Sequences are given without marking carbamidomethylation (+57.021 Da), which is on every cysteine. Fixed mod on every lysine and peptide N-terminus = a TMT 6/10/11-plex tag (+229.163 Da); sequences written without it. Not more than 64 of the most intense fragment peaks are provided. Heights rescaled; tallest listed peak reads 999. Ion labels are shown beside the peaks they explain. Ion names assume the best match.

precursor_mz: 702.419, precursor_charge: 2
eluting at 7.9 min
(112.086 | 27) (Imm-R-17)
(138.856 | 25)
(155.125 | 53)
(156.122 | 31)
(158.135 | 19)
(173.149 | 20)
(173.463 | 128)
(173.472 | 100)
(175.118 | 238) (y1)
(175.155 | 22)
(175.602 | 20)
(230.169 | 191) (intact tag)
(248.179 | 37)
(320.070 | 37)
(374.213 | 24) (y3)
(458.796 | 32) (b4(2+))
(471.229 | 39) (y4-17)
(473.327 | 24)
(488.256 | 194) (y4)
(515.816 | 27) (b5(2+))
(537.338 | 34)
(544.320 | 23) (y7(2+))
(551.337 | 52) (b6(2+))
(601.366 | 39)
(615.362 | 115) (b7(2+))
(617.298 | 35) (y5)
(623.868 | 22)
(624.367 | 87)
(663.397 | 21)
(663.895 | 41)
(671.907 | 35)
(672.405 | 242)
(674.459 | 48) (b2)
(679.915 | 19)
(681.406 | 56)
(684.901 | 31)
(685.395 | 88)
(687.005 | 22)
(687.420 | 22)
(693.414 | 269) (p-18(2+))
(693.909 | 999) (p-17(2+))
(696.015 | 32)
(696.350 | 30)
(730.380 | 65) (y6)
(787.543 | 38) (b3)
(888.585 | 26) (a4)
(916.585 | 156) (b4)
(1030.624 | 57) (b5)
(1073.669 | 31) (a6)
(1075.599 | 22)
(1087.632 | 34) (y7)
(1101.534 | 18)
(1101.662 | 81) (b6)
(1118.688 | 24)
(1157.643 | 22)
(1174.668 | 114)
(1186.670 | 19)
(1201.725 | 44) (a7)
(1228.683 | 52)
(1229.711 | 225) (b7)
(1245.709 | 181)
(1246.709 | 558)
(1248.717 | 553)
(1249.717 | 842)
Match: SKIENAQR
Confidence in the match: 99%
Alternatives: n/a
PTMs: only the fixed ones | From protein: Putative oxysterol binding protein (CTHT_0010330, G0S0K4) | Residues: 334-341 | Precursor neutral mass: 1402.823 Da | Order not shown by the fragments: none

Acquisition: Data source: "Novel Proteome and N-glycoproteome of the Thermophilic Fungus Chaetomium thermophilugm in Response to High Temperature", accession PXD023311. Species sampled: Thermochaetoides thermophila. The proteins underwent trypsin digestion. Fragmentation: HCD; instrument: Q Exactive Plus.